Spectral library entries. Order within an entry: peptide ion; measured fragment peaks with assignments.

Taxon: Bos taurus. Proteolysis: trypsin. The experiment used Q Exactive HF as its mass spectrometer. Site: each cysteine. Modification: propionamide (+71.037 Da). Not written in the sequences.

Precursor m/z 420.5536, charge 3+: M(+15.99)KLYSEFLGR
87.100; 9
101.071; 15
102.055; 28 "imm. E"
110.071; 25
120.081; 100 "imm. F"
129.066; 7
129.102; 22
130.067; 6
130.086; 6
136.076; 29 "imm. Y"
144.368; 6
147.113; 12
158.092; 6 "y1-NH3"
170.118; 12
173.129; 9
175.119; 40 "y1"
187.108; 15
187.144; 76
199.071; 7 "SE-H2O internal"
212.979; 14
215.116; 11 "y2-NH3"
215.139; 43
217.083; 7 "SE internal"
225.552; 6
232.141; 53 "y2"
246.650; 8 "y4²⁺"
278.184; 22
305.158; 6
313.702; 6
331.214; 8
332.494; 5
345.158; 5
345.225; 80 "y3"
389.221; 9 "b3"
400.210; 10
479.248; 8
492.293; 53 "y4"
555.361; 48
621.336; 10 "y5"
626.401; 55
639.321; 7 "b5"
708.364; 8 "y6"
965.216; 8
Confidence: confident